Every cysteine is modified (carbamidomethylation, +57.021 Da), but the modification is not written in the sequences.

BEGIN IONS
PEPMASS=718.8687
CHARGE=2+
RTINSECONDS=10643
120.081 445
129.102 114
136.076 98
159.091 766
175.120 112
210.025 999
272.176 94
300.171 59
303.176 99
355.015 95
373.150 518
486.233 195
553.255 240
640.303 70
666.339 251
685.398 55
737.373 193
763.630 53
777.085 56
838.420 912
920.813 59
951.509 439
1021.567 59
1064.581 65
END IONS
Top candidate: ADWLITALACFR, 99%
Modifications: only the fixed ones
Monoisotopic mass: 1435.7282 Da
Share of listed intensity explained: 71%
Bonds covered: 7 of 11
Taxon: Caenorhabditis elegans
Precursor neutral mass: 1435.723 Da
Peak labels: Imm-F (120.08), Imm-W (159.09), y1 (175.12), internal-WL-CO (272.18), internal-WL (300.17), b3 (373.15), b4 (486.23), y4 (553.26), y5 (666.34), y6 (737.37), y7 (838.42), y8 (951.51), y9 (1064.58)

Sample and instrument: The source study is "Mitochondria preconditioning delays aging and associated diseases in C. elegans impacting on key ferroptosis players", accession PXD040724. Sample from Caenorhabditis elegans. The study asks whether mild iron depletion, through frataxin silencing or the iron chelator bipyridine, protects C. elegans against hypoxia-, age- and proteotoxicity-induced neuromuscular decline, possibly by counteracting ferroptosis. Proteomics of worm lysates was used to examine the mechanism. Conditions of this sample: material: whole worms; extract: tryptic digest of worm lysate. The proteins had been digested by trypsin. The instrument used was Q Exactive.